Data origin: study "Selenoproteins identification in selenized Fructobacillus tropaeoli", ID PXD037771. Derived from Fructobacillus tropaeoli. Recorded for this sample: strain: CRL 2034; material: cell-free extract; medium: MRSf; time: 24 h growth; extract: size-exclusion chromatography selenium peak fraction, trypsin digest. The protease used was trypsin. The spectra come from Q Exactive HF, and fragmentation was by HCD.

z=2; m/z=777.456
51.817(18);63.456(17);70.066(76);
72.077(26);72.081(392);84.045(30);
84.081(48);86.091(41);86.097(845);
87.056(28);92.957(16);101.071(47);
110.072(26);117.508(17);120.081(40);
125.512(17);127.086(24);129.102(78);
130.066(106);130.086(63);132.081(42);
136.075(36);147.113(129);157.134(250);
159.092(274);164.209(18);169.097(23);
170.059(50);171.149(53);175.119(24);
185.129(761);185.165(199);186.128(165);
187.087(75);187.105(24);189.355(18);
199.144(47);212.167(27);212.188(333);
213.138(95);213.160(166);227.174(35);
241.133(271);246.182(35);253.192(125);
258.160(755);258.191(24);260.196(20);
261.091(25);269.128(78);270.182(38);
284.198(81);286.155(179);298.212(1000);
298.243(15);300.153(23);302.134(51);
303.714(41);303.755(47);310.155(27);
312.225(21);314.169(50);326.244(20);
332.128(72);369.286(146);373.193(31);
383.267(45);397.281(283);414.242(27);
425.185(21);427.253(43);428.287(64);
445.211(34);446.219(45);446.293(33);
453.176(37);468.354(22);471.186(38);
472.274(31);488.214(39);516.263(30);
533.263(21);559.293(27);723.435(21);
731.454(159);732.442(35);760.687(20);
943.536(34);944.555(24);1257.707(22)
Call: ALLVVDPDFRPALK
Certainty: 99%
Formula: C73H120N18O19 | Theoretical neutral mass: 1552.8977 Da | Share of listed intensity explained: 55% | Backbone bonds with an ion: 8 of 13 | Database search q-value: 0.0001 | Measured neutral mass: 1552.897 Da | Residues whose order the peaks leave open: A1-L2, V5-D6, P7-D8, F9-R10, P11-A12
Peak annotations:
m/z 147.113: y1
m/z 260.196: y2
m/z 428.287: y4
m/z 731.454: y6
m/z 943.536: y8
m/z 472.274: y8++
m/z 185.129: b2
m/z 298.212: b3
m/z 397.281: b4
m/z 129.102: y1-H2O
m/z 130.086: y1-NH3
m/z 157.134: a2
m/z 369.286: a4
m/z 169.097: int PA
m/z 171.149: int VV-CO
m/z 185.165: int LV-CO
m/z 199.144: int VV
m/z 213.160: int LV
m/z 227.174: int LL
m/z 314.169: int VVD
m/z 326.244: int LLV
m/z 427.253: int LVVD
m/z 70.066: P immonium
m/z 72.081: V immonium
m/z 84.081: K-NH3 immonium
m/z 86.097: L/I immonium
m/z 120.081: F immonium